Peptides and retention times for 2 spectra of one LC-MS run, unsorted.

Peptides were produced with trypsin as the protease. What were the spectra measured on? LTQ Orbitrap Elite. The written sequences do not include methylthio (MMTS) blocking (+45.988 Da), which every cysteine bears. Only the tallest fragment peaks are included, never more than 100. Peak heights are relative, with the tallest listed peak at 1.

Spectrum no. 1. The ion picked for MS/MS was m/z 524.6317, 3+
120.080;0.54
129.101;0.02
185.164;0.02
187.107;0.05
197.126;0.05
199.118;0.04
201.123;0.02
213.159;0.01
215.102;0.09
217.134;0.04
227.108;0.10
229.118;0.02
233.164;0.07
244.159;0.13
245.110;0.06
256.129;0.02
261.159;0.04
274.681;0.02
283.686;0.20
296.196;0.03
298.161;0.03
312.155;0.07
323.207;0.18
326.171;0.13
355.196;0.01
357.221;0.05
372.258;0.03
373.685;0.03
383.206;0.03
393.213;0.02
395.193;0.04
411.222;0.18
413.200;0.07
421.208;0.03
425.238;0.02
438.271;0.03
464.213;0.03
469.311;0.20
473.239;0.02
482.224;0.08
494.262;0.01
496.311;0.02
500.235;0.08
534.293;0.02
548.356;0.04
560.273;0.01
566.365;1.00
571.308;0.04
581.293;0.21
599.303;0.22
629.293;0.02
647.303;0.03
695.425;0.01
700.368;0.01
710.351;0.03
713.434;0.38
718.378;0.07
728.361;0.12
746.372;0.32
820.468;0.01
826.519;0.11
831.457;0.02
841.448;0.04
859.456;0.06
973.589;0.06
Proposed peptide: PEVSSVFIFPPKPK 99%
Interpreted peaks: y(3) at 372.26; y(4) at 469.31; y(5) at 566.37; y(5)++ at 283.69; y(6) at 713.43; y(6)++ at 357.22; y(7) at 826.52; y(8) at 973.59; b(3) at 326.17; b(4) at 413.20; b(5) at 500.24; b(6) at 599.30; b(7) at 746.37; b(8) at 859.46; y(1)-H2O at 129.10; b(4)-H2O at 395.19; b(5)-H2O at 482.22; b(6)-H2O at 581.29; b(7)-H2O at 728.36; b(8)-H2O at 841.45; a(6) at 571.31; a(7) at 718.38; a(8) at 831.46; int. VS at 187.11; int. EV-CO at 201.12; int. EV at 229.12; int. FI-CO at 233.16; int. FI at 261.16; int. PPK at 323.21; int. SSVF at 421.21; imm. F at 120.08
tR = 97.4 min

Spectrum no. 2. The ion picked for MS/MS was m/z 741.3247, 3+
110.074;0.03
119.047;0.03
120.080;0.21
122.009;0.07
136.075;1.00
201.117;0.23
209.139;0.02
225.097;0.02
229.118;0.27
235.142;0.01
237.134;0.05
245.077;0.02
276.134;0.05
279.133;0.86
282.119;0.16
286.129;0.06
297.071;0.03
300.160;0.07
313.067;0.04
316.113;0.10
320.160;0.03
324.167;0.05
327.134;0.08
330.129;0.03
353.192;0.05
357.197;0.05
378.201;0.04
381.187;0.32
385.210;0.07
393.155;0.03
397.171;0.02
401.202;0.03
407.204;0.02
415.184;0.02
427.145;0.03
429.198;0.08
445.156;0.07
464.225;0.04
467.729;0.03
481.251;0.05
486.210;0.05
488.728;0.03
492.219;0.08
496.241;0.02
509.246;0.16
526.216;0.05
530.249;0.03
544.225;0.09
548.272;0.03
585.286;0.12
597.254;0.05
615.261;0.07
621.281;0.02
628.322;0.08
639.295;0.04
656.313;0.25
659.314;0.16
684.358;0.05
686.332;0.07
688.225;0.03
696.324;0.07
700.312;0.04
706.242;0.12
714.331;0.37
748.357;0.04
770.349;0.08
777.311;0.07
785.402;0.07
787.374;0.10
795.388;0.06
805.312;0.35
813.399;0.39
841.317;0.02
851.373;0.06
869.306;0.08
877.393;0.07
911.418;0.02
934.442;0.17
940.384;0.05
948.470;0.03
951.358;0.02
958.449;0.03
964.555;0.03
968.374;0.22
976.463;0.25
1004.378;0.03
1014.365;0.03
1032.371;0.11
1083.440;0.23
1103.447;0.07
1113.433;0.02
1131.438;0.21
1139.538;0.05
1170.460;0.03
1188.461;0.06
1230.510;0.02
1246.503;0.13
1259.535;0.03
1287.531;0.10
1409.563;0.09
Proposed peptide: VEAEDLGVYYCFQGSHVPY 99%
Interpreted peaks: y(2) at 279.13; y(3) at 378.20; y(6) at 659.31; y(7) at 787.37; y(8) at 934.44; y(8)++ at 467.73; y(9) at 1083.44; y(10) at 1246.50; y(11) at 1409.56; b(2) at 229.12; b(4) at 429.20; b(5) at 544.23; b(7) at 714.33; b(8) at 813.40; b(9) at 976.46; y(7)-NH3 at 770.35; b(5)-H2O at 526.22; b(6)-H2O at 639.30; b(7)-H2O at 696.32; b(8)-H2O at 795.39; b(9)-H2O at 958.45; a(4) at 401.20; a(7) at 686.33; a(8) at 785.40; a(9) at 948.47; int. HV-CO at 209.14; int. SH at 225.10; int. HV at 237.13; int. ED at 245.08; int. FQ at 276.13; int. GSH at 282.12; int. CF at 297.07; int. YC at 313.07; int. AED at 316.11; int. GVY at 320.16; int. SHV at 324.17; int. YY at 327.13; int. EAE at 330.13; int. GSHV at 381.19; int. DLGV at 385.21; int. EDLG at 415.18; int. EAED at 445.16; imm. F at 120.08; imm. Y at 136.08
tR = 126.3 min